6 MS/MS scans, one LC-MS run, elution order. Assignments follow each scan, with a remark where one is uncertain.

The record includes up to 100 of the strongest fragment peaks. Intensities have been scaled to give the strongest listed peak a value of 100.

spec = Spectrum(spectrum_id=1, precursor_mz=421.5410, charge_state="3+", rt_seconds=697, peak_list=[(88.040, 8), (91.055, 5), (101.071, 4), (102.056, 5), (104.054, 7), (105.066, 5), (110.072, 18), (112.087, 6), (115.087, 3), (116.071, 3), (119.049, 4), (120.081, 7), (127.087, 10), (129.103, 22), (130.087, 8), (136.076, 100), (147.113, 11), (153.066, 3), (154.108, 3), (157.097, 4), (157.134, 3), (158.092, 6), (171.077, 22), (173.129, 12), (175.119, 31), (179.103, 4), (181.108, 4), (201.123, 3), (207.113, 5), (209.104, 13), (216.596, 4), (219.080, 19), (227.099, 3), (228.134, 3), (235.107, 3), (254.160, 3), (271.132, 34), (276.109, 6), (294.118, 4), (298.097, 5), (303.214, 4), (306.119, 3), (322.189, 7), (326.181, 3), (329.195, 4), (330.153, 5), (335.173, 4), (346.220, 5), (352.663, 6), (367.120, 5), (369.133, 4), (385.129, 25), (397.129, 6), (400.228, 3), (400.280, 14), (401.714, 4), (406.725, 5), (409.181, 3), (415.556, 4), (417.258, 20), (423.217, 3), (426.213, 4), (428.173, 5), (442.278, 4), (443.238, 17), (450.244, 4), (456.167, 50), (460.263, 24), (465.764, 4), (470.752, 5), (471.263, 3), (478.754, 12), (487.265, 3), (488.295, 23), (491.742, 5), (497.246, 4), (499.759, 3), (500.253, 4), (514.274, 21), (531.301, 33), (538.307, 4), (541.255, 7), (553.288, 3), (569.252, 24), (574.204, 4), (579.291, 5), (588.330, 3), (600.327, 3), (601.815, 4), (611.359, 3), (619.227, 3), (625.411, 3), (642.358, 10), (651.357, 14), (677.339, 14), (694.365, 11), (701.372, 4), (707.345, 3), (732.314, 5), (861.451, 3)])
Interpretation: SC[Carbamidomethyl]HAIYANK[Carbamyl]R 90%
Mods: carbamidomethylation on C2 and carbamylation on K9 | Monoisotopic mass: 1261.5986 Da
Annotation: imm Y (136.076), b(4) (456.167), y(4) (531.301), y(1) (175.119), b(3) (385.129), b(5) (569.252), y(3) (460.263), y(4)-NH3 (514.274), imm H (110.072), y(3)-NH3 (443.238), y(5)-NH3 (677.339), internal HA (209.104), y(5) (694.365), internal HAI (322.189), a(5) (541.255), imm R-NH3 (112.087), y(1)-NH3 (158.092), a(4) (428.173), b(6) (732.314), internal C[Carbamidomethyl]H (298.097), y(2) (346.220), internal YA-CO (207.113), b(3)-H2O (367.120), y(2)-NH3 (329.195), internal C[Carbamidomethyl]HA (369.133), internal HA-CO (181.108), y(8)-NH3 2+ (499.759), internal YA (235.107)

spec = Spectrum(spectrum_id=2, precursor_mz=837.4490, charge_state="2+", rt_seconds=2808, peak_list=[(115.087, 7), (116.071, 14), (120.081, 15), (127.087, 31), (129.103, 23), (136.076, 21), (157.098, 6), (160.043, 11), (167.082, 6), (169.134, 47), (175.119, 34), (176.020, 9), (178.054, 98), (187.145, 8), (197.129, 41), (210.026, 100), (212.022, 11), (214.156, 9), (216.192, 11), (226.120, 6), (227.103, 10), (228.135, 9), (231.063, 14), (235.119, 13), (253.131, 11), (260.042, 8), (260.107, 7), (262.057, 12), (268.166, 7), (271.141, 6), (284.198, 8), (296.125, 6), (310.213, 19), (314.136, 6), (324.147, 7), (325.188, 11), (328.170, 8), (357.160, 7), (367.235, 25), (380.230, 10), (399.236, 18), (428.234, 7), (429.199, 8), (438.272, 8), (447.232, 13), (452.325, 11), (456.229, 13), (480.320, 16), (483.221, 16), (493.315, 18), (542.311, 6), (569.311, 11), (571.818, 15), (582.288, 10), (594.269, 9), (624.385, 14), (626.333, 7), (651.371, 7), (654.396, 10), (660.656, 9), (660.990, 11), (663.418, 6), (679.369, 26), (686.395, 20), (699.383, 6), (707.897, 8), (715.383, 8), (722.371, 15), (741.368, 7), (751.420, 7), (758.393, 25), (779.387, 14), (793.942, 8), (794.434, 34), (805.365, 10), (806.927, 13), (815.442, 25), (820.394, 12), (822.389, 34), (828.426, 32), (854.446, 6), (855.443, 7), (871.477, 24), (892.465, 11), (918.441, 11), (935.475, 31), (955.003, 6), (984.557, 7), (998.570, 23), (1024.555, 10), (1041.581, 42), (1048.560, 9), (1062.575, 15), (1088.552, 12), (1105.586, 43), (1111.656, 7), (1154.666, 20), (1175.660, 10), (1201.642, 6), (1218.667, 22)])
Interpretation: AGMPVLGIIGK[Carbamyl]M[Oxidation]GNTR 80%
Annotation: y(10) (1105.586), y(10)-CH4SO (1041.581), y(7) (822.389), y(1) (175.119), y(8) (935.475), internal PVLG (367.235), y(7)-CH4SO (758.393), y(8)-CH4SO (871.477), y(11) (1218.667), y(11)-CH4SO (1154.666), internal PVL (310.213), internal PVLGI (480.320), y(4) (447.232), b(5) (456.229), y(10)-NH3 (1088.552), y(8)-NH3 (918.441), b(6) (569.311), y(7)-NH3 (805.365), y(9) (1048.560), y(5) (594.269), internal LGI (284.198), internal MPV (328.170), y(13) 2+ (707.897), b(7) (626.333), y(9)-CH4SO (984.557), b(4) (357.160), a(5) (428.234), b(3) (260.107), y(13)-NH3 2+ (699.383), y(11)-NH3 (1201.642)

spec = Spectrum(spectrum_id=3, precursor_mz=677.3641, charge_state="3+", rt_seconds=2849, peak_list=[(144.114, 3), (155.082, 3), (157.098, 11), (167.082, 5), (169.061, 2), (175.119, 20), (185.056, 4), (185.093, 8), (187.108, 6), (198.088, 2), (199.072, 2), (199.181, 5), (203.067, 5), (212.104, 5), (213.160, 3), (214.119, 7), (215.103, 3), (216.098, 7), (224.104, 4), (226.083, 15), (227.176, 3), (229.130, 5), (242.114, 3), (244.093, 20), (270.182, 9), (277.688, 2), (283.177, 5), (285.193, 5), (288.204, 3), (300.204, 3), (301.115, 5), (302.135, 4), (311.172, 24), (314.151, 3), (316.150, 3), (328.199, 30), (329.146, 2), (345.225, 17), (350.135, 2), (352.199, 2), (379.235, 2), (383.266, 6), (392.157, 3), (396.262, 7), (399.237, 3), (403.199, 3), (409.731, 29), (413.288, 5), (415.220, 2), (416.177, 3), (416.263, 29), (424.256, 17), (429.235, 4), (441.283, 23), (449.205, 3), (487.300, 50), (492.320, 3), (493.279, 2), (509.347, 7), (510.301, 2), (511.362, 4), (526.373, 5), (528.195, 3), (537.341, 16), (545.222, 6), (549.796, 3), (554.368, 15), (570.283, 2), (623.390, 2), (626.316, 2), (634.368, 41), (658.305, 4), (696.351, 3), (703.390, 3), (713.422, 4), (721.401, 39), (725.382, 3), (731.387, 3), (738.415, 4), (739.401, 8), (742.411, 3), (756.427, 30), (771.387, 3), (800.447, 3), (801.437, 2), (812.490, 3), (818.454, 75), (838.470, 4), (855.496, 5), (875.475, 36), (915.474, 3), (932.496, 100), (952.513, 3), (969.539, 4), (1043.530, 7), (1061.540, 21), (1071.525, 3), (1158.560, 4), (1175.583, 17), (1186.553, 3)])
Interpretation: [Carbamyl]-KGVLISDVNEGGPSFAAGIR 90%
Mods: carbamylation on the N-terminus | Monoisotopic mass: 2029.0593 Da
Annotation: y(10) (932.496), y(8) (818.454), y(5) (487.300), y(6) (634.368), y(7) (721.401), y(9) (875.475), b(3) (328.199), b(7) (756.427), y(8) 2+ (409.731), y(4) (416.263), b(3)-NH3 (311.172), b(4) (441.283), y(11) (1061.540), y(1) (175.119), internal NE (244.093), y(3) (345.225), b(4)-NH3 (424.256), y(12) (1175.583), b(5)-NH3 (537.341), b(5) (554.368), internal NE-H2O (226.083), internal GV (157.098), internal GVL (270.182), b(7)-NH3 (739.401), internal PS (185.093), y(11)-H2O (1043.530), internal NE-CO (216.098), internal VN (214.119), internal GVLI (383.266), internal DV-CO (187.108), internal SD (203.067), a(4) (413.288), b(2) (229.130), internal PS-H2O (167.082), b(2)-NH3 (212.104), b(8) (855.496), a(5) (526.373), internal NEG (301.115), internal LI-CO (199.181), y(12)-NH3 (1158.560), y(9)-H2O 2+ (429.235), internal GPS-H2O (224.104), b(9) (969.539), internal SDV (302.135), b(8)-NH3 (838.470), b(7)-H2O (738.415), internal SD-H2O (185.056), a(1) (144.114), internal GPS (242.114), internal SDVN (416.177), internal GP (155.082), y(7)-H2O (703.390), b(9)-NH3 (952.513), internal LI (227.176), y(10)-NH3 (915.474), internal DV (215.103), a(3) (300.204), y(4)-NH3 (399.237), internal ISD (316.150), y(2) (288.204), internal PSFA (403.199), y(8)-H2O (800.447), b(10) 2+ (549.796), internal VL (213.160), internal DVN (329.146), b(6)-H2O (623.390), internal ISDV (415.220), b(5) 2+ (277.688), y(7)-H2O 2+ (352.199)

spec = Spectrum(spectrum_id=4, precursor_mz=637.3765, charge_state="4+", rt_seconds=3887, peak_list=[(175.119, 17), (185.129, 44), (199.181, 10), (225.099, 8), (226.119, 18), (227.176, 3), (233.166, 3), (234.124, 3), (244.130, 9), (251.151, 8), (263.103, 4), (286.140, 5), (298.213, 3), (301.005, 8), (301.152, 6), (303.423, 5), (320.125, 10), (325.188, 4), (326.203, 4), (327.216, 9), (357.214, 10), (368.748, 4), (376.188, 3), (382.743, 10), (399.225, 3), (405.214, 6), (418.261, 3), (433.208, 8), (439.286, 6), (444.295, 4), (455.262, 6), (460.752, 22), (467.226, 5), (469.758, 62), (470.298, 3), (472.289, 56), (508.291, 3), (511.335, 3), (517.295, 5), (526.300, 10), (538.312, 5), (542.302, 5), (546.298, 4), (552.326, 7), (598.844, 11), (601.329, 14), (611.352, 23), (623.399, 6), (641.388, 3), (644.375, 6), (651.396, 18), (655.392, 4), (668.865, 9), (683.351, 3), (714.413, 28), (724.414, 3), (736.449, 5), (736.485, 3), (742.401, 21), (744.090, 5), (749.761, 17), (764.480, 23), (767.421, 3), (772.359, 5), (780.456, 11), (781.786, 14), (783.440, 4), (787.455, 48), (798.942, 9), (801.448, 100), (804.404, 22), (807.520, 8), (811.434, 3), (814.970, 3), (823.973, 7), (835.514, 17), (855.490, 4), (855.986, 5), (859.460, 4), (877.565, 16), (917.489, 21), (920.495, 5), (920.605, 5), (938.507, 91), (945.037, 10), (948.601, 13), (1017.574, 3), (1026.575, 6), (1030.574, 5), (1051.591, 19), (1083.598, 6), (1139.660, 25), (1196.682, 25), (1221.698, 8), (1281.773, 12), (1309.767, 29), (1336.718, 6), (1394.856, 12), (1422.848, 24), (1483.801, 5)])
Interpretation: AILGRPQVLIFDGLIHSLEPSLR selected as M+2 99%
Mods: none | Monoisotopic mass: 2543.4588 Da
Annotation: y(7) (801.448), y(8) (938.507), y(8) 2+ (469.758), y(4) (472.289), y(21) 3+ (787.455), b(2) (185.129), y(6) (714.413), y(11) 2+ (611.352), y(8)-H2O 2+ (460.752), y(13) 2+ (742.401), y(9) (1051.591), internal PQ (226.119), b(8) (835.514), y(20) 3+ (749.761), y(1) (175.119), y(5) (601.329), b(9) (948.601), internal FDG (320.125), internal IL-CO (199.181), y(9) 2+ (526.300), internal LGR (327.216), y(12) 2+ (668.865), y(14) 2+ (798.942), internal IH (251.151), a(8) (807.520), internal IFDG (433.208), internal HS (225.099), y(11) (1221.698), y(4)-NH3 (455.262), y(12) (1336.718), y(9)-H2O 2+ (517.295), internal DGL (286.140), a(9) (920.605), internal HSLE (467.226), y(13) (1483.801), y(15) 2+ isotope (855.986), b(7) (736.449), y(8)-H2O (920.495), internal PQV (325.188), internal FD (263.103), y(15) 2+ (855.490), y(7)-H2O (783.440), b(5) (511.335), internal IL (227.176), b(8) 2+ (418.261), y(18) 2+ (1017.574), internal IFD (376.188), b(3) (298.213), internal DGLI (399.225)

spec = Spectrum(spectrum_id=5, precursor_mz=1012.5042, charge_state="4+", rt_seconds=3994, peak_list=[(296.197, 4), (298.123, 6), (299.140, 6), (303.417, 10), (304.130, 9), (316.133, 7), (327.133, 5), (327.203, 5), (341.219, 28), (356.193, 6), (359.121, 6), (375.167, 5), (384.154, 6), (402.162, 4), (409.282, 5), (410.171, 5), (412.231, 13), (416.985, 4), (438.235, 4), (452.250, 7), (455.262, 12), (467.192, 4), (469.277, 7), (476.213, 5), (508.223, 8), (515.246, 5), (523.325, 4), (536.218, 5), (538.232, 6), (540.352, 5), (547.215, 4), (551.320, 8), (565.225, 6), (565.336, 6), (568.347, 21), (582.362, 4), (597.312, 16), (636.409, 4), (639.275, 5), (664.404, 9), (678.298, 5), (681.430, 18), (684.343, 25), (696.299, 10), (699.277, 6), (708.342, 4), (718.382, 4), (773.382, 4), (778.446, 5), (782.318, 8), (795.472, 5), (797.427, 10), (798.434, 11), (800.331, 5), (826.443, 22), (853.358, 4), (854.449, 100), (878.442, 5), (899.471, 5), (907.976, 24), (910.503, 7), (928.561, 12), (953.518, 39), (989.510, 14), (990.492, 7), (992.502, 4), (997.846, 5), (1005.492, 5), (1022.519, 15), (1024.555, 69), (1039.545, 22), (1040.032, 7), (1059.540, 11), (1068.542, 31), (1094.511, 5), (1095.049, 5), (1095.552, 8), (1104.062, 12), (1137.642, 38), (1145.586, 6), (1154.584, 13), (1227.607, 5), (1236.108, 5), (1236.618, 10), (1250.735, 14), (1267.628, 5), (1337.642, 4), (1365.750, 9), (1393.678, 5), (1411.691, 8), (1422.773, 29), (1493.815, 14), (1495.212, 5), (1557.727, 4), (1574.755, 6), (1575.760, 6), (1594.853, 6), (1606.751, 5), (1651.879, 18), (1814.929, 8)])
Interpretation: VQLNLLNDEPMSGYYTAGTYYGTAGDIIAVGLSGQHQK selected as M+2 99%
Mods: none | Monoisotopic mass: 4043.9575 Da
Annotation: y(8) (854.449), y(10) (1024.555), y(9) (953.518), y(11) (1137.642), y(21) 2+ (1068.542), y(14) (1422.773), b(3) (341.219), y(6) (684.343), y(18) 2+ (907.976), b(9) (1039.545), y(17) 2+ (826.443), b(5) (568.347), b(6) (681.430), y(17) (1651.879), y(5) (597.312), b(9)-NH3 (1022.519), y(19) 2+ (989.510), y(15) (1493.815), y(3) (412.231), y(23) 2+ (1154.584), b(4) (455.262), y(22) 2+ (1104.062), y(21)-H2O 2+ (1059.540), y(7) isotope (798.434), y(24) 2+ isotope (1236.618), y(7) (797.427), b(6)-NH3 (664.404), y(13) (1365.750), b(13) (1411.691), y(22)-NH3 2+ (1095.552), y(18) (1814.929), b(5)-NH3 (551.320), b(8) (910.503), y(20) 2+ (1040.032), internal PMS (316.133), internal QLNL (469.277), internal NDE (359.121), internal GYY (384.154), y(23)-H2O 2+ (1145.586), y(16) (1594.853), internal PMS-H2O (298.123), internal YY-CO (299.140), b(14) isotope (1575.760), b(14) (1574.755), internal PMSGYY (699.277), internal QLN (356.193), y(24) 2+ (1236.108), y(29)-NH3 2+ (1495.212), y(24)-NH3 2+ (1227.607), b(13)-H2O (1393.678), y(22)-H2O 2+ (1095.049), b(7)-NH3 (778.446), b(7) (795.472), b(11) (1267.628), internal PMSGY (536.218), a(5) (540.352), internal YY (327.133), b(12)-NH3 (1337.642), b(4)-NH3 (438.235), b(14)-NH3 (1557.727)

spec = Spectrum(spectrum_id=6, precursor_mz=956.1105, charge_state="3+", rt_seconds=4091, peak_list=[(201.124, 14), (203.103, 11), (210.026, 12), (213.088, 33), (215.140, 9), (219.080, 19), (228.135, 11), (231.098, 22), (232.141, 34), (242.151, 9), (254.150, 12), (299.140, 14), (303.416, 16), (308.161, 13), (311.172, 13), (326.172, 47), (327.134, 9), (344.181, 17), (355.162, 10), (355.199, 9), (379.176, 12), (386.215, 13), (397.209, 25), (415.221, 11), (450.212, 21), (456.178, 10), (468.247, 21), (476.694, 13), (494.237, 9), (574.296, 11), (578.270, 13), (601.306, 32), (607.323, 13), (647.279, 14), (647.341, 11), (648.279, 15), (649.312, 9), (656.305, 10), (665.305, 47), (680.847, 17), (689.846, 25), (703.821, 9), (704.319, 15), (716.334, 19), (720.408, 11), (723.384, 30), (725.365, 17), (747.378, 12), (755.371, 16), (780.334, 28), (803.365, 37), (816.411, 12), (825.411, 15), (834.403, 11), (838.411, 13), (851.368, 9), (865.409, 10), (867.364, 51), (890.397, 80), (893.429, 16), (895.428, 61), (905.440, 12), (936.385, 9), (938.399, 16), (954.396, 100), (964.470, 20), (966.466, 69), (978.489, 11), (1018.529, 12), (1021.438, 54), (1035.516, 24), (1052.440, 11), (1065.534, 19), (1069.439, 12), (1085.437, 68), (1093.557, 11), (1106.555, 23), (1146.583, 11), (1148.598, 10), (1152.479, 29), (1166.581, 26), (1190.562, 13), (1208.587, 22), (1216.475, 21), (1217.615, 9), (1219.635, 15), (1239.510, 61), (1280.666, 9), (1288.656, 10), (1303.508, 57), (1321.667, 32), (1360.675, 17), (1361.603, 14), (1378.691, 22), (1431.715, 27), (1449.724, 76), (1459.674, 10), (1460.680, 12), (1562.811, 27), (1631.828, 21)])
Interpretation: ETIAAEDILHDLGAISMMSSDSQAM[Oxidation]GR selected as M+1 99%
Mods: oxidation on M25 | Monoisotopic mass: 2864.2990 Da
Annotation: y(9) (954.396), y(9)-CH4SO (890.397), b(14) (1449.724), y(10) (1085.437), y(12)-CH4SO (1239.510), y(12) (1303.508), y(10)-CH4SO (1021.438), y(8) (867.364), b(3)-H2O (326.172), y(6) (665.305), y(8)-CH4SO (803.365), y(2) (232.141), b(2)-H2O (213.088), b(12) (1321.667), y(6)-CH4SO (601.306), y(11)-CH4SO (1152.479), y(7) (780.334), b(14)-H2O (1431.715), b(15) (1562.811), b(4)-H2O (397.209), b(13) 2+ (689.846), b(13) (1378.691), b(11) (1208.587), b(2) (231.098), b(16)-H2O (1631.828), y(11) (1216.475), y(4) (450.212), b(5)-H2O (468.247), y(7)-CH4SO (716.334), internal SM (219.080), b(3) (344.181), b(13)-H2O 2+ (680.847), b(14) 2+ (725.365), b(13)-H2O (1360.675), y(6)-NH3 (648.279), internal IS (201.124), y(5) (578.270), b(11)-H2O (1190.562), y(4)-CH4SO (386.215), b(16)-H2O 2+ (816.411), y(3) (379.176), b(4) (415.221), a(2) (203.103), b(10) (1093.557), y(9)-H2O (936.385), internal LGA (242.151), internal TI (215.140)

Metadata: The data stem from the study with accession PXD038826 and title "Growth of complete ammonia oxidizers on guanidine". The sample is from Candidatus Nitrospira inopinata. The proteins underwent trypsin digestion. For these measurements the instrument was Q Exactive HF and fragmentation was done by HCD.